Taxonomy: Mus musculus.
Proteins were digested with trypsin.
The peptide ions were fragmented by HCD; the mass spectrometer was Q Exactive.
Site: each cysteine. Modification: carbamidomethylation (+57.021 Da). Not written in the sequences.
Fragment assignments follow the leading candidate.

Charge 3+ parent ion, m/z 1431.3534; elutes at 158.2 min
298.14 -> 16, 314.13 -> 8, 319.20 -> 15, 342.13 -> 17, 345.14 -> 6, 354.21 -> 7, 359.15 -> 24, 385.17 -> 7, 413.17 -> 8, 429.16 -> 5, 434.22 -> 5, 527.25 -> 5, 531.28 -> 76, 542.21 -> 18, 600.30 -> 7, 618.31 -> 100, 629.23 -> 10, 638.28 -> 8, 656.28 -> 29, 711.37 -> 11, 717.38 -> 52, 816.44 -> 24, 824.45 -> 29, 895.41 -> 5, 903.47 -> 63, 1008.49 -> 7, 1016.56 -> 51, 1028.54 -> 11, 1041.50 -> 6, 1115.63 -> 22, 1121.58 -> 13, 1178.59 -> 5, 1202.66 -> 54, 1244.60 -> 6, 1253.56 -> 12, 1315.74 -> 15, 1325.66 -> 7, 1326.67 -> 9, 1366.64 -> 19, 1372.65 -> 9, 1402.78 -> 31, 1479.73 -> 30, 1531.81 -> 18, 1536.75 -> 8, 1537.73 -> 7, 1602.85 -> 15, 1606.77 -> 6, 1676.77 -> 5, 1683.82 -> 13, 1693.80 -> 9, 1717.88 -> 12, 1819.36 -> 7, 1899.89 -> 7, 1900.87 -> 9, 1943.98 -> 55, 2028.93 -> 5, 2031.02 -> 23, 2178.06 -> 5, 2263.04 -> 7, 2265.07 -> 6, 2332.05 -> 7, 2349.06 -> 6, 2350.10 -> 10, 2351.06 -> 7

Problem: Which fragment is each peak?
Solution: 319.20 (y(3)), 434.22 (y(4)), 531.28 (y(5)), 618.31 (y(6)), 717.38 (y(7)), 816.44 (y(8)), 903.47 (y(9)), 1016.56 (y(10)), 1115.63 (y(11)), 1202.66 (y(12)), 1315.74 (y(13)), 1402.78 (y(14)), 1531.81 (y(15)), 1602.85 (y(16)), 1717.88 (y(17)), 1943.98 (y(19)), 2031.02 (y(20)), 2178.06 (y(21)), 359.15 (b(3)), 527.25 (b(5)), 656.28 (b(6)), 1253.56 (b(11)), 1366.64 (b(12)), 1479.73 (b(13)), 1536.75 (b(14)), 1683.82 (b(15)), 1899.89 (b(17)), 2349.06 (b(21)), 600.30 (y(6)-H2O), 342.13 (b(3)-NH3), 638.28 (b(6)-H2O), 2332.05 (b(21)-NH3), 2028.93 (b(38)-H2O++), 298.14 (int(EPA)), 314.13 (int(SPE)), 345.14 (int(TDQ)), 354.21 (int(PQK)), 385.17 (int(PDTA)), 413.17 (int(PEDA)), 429.16 (int(SPED)), 542.21 (int(PEDAE)), 711.37 (int(PQKDEL)), 1900.87 (b(17) isotope)

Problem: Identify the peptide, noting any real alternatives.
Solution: TQEPAEPQKDELLGFTDQSFSPEDAESLSVLSVVSPDTAK
Match probability: 0.99
Other possibilities: nothing close